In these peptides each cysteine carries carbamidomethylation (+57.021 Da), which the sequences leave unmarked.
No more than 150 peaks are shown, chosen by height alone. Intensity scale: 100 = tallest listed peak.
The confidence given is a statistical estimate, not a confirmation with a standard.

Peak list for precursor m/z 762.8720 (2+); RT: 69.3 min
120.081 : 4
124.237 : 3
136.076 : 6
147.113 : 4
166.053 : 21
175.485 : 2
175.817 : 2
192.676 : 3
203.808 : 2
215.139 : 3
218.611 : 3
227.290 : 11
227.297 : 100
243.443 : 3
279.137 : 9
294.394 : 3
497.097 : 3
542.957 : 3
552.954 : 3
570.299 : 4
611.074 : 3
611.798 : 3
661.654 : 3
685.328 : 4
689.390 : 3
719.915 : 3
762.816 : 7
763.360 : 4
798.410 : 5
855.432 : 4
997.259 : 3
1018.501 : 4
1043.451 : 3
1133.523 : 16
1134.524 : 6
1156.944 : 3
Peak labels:
y1 +M(+15.99) 166.053
y2 +L 279.137
b6 570.299
b7 +D 685.328
b8 +L 798.410
b9 +G 855.432
b10 +Y 1018.501
b11 +D 1133.523
y2-CH4SO 215.139
Y immonium 136.076
b11+i 1134.524
Match: GRDGAIDLGYDLLM(+15.99)
Certainty: 99%
Also possible: nothing close
Monoisotopic mass: 1523.7290 Da | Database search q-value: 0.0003 | From protein: Apolipoprotein F (APOF, Q13790) | Protein positions: 214-227 | Neutral mass: 1523.729 Da | Termini: one end was not made by the enzyme | Order not fixed by the main ion series: G1-I6

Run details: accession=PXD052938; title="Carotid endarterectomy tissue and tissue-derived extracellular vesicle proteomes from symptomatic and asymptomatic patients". Organism of origin: Homo sapiens. Digest: trypsin. Instrument used: Orbitrap Exploris 480. Fragmentation used: HCD.